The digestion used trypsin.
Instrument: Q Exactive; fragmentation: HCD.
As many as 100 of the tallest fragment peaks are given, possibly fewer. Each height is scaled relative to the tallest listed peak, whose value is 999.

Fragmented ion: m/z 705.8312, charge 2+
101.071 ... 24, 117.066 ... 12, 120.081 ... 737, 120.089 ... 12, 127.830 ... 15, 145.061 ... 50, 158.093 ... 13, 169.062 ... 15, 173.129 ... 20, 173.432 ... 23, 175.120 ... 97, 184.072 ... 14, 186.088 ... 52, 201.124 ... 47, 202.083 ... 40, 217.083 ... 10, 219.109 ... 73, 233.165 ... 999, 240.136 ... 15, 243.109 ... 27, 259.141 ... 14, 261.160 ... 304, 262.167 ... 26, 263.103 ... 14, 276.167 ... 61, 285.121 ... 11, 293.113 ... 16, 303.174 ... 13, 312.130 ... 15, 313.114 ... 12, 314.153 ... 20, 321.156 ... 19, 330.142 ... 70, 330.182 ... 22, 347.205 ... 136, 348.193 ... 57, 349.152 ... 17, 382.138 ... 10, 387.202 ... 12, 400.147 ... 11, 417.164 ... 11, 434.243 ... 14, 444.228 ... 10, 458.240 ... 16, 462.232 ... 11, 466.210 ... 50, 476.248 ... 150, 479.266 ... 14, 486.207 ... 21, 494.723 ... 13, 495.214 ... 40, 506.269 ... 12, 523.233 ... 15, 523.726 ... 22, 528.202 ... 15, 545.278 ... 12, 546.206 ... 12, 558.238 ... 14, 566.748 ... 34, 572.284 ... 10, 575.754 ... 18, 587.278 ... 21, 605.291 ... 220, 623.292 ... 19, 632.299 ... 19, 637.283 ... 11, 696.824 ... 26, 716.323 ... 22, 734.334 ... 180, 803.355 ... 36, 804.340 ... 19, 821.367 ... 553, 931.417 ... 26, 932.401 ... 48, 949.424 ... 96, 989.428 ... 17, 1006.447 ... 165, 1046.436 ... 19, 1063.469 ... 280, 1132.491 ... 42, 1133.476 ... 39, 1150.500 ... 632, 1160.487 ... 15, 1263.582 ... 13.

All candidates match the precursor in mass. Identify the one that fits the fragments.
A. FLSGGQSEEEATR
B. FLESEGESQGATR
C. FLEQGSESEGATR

Choice A (FLSGGQSEEEATR).

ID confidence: confident
Labelled peaks: imm Q (101.071) | int. SG-CO (117.066) | imm F (120.081) | int. SG (145.061) | y1-NH3 (158.093) | int. LS-CO (173.129) | y1 (175.120) | int. SGG-H2O (184.072) | int. GQ (186.088) | int. LS (201.124) | int. SGG (202.083) | int. SE (217.083) | a2 (233.165) | int. GGQ (243.109) | y2-NH3 (259.141) | b2 (261.160) | y2 (276.167) | int. SGGQ (330.142) | b3-H2O (330.182) | y3 (347.205) | b3 (348.193) | b4-H2O (387.202) | a5 (434.243) | b5-H2O (444.228) | y4-H2O (458.240) | b5 (462.232) | y8-H2O^2 (466.210) | y4 (476.248) | y9-H2O^2 (494.723) | y9-NH3^2 (495.214) | y10-H2O^2 (523.233) | y10-NH3^2 (523.726) | y11-H2O^2 (566.748) | b6-H2O (572.284) | y11^2 (575.754) | y5-H2O (587.278) | y5 (605.291) | y12-H2O^2 (623.292) | y12^2 (632.299) | precursor-H2O^2 (696.824) | y6-H2O (716.323) | y6 (734.334) | y7-H2O (803.355) | y7-NH3 (804.340) | y7 (821.367) | y8-H2O (931.417) | y8-NH3 (932.401) | y8 (949.424) | y9-NH3 (989.428) | y9 (1006.447) | b10-H2O (1046.436) | y10 (1063.469) | y11-H2O (1132.491) | y11-NH3 (1133.476) | y11 (1150.500) | y12 (1263.582)